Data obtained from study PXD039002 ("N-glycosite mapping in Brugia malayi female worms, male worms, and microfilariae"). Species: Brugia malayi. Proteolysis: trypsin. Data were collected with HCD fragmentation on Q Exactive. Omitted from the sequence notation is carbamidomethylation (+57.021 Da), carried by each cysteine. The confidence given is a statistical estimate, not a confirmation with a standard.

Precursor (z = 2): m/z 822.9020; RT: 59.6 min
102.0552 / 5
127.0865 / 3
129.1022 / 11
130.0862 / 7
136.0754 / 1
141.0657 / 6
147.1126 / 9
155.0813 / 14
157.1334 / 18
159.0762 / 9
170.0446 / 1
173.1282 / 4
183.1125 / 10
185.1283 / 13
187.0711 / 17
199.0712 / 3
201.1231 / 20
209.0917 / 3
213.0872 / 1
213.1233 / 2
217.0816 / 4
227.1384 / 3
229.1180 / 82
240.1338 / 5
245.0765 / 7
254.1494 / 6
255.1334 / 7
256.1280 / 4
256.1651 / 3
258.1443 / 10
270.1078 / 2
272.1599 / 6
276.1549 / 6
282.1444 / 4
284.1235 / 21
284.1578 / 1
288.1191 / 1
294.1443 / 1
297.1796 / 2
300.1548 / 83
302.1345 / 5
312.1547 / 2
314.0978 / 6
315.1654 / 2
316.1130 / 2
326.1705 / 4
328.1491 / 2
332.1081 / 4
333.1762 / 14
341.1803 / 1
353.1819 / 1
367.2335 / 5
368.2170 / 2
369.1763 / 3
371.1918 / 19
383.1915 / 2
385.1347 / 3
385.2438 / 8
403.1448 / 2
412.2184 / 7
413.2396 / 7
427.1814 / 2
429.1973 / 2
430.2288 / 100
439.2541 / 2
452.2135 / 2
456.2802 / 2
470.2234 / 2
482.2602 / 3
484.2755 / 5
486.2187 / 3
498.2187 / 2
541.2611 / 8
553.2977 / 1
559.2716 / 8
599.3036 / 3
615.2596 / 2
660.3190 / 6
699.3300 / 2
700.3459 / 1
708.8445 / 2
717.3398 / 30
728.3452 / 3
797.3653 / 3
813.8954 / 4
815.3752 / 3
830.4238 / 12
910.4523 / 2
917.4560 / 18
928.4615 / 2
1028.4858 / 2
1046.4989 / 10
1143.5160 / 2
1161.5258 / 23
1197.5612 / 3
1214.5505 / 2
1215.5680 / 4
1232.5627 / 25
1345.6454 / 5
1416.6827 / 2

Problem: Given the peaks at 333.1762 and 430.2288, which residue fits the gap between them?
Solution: The gap amounts to 97.0526; the matching residue is proline (P) at residue mass 97.0528.

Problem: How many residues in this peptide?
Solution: Residue count: 16.

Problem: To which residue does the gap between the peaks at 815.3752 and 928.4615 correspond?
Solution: Gap of 113.0863 observed, consistent with residue mass 113.0841 for leucine or isoleucine (L/I).

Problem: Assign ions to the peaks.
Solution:
- 102.06: immonium E
- 127.09: int PG-CO
- 129.10: y1-H2O
- 130.09: y1-NH3
- 141.07: int GT-H2O
- 147.11: y1
- 155.08: int PG
- 157.13: int AL-CO
- 159.08: int GT
- 185.13: int AL
- 187.07: int DA
- 199.07: int ES-H2O
- 201.12: a2
- 217.08: int ES
- 229.12: b2
- 245.08: int DE
- 256.17: int ALA
- 258.14: y2-H2O
- 270.11: int GTE-H2O
- 272.16: a3
- 276.15: y2
- 282.14: b3-H2O
- 284.12: int EPG
- 288.12: int GTE
- 300.15: b3
- 314.10: int DES-H2O
- 315.17: y3-H2O
- 316.11: int ADE
- 328.15: int TEP
- 332.11: int DES
- 333.18: y3
- 371.19: int DALA
- 385.24: a4
- 403.14: int ADES
- 412.22: y4-H2O
- 413.24: b4
- 429.20: int LADE
- 430.23: y4
- 456.28: a5
- 484.28: b5
- 541.26: y5-H2O
- 559.27: y5
- 599.30: b6
- 660.32: y6
- 699.33: y7-H2O
- 700.35: a7
- 708.84: y14^2
- 717.34: y7
- 728.35: b7
- 797.37: b8-H2O
- 813.90: parent-H2O^2
- 815.38: b8
- 830.42: y8
- 910.45: b9-H2O
- 917.46: y9
- 928.46: b9
- 1028.49: y10-H2O
- 1046.50: y10
- 1143.52: y11-H2O
- 1161.53: y11
- 1197.56: b12-H2O
- 1214.55: y12-H2O
- 1215.57: b12
- 1232.56: y12
- 1345.65: y13
- 1416.68: y14

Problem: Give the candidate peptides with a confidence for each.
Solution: IDALADESLGTEPGEK (99%)